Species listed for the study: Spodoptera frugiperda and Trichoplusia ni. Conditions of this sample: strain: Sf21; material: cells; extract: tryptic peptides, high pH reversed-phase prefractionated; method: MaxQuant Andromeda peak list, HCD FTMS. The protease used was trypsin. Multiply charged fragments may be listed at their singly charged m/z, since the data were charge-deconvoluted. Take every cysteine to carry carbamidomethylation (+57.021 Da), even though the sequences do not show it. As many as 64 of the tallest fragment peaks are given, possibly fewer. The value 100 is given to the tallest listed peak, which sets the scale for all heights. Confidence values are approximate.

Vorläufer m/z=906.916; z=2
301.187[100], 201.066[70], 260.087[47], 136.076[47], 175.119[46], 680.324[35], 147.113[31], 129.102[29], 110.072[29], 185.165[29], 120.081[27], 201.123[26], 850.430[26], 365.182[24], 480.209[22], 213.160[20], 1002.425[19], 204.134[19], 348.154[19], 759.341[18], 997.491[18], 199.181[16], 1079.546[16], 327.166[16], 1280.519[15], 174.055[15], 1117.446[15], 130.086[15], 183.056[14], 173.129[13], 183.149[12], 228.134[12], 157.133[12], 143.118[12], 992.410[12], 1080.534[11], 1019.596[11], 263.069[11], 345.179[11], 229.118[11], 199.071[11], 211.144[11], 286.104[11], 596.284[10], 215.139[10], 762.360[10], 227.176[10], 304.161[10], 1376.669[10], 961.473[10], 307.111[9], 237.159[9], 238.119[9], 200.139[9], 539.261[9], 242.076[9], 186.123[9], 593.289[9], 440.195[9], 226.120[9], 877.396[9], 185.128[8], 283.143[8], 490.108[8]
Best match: SDGIM(ox)DVTQGISIDW(diox)K
Probability: 90%
Elemental formula: C76H121N19O30S
Theoretical neutral mass: 1811.8247 Da
Backbone bonds with an ion: 8 of 15
Interpreted peaks: 129.102 -> y1-H2O, 130.086 -> y1-NH3, 147.113 -> y1, 242.076 -> b3-H2O, 260.087 -> b3, 348.154 -> y2-NH3, 365.182 -> y2, 480.209 -> y3, 593.289 -> y4, 680.324 -> y5, 850.430 -> y7, 1002.425 -> b10-H2O, 1079.546 -> y9, 1376.669 -> y12-CH4SO